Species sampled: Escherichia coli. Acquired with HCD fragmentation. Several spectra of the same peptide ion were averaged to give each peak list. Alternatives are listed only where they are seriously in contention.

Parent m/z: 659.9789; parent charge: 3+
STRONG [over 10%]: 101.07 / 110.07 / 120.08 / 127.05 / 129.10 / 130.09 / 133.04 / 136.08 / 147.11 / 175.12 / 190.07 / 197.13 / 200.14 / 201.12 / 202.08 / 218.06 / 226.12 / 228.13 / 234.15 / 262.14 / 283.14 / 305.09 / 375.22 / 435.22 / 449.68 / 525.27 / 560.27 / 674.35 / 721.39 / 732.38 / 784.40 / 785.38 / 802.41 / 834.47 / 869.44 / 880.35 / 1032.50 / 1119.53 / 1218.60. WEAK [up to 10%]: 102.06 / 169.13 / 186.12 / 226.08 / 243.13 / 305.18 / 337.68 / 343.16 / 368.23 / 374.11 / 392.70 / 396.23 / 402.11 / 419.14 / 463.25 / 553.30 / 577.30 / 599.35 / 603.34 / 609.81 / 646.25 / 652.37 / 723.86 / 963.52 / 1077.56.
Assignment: C(+57.02)GSNIDLVSYHEEVLDK
Reliability: high
PTMs: carbamidomethylation on C1 | Formula: C84H132N22O31S | Monoisotopic mass: 1976.9150 Da | Bonds covered: 13 of 16 | Residues whose order the peaks leave open: C1-G2, D6-L7, E13-V14
Fragment ions:
102.06  imm E
110.07  imm H
129.10  y1-H2O
130.09  y1-NH3
133.04  a1
136.08  imm Y
147.11  y1
190.07  a2
218.06  b2
262.14  y2
305.09  b3
343.16  int NID
375.22  y3
402.11  b4-NH3
419.14  b4
435.22  y7++
463.25  int LVSY
560.27  y9++
603.34  y5
609.81  y10++
723.86  y12++
732.38  y6
869.44  y7
1032.50  y8
1119.53  y9
1218.60  y10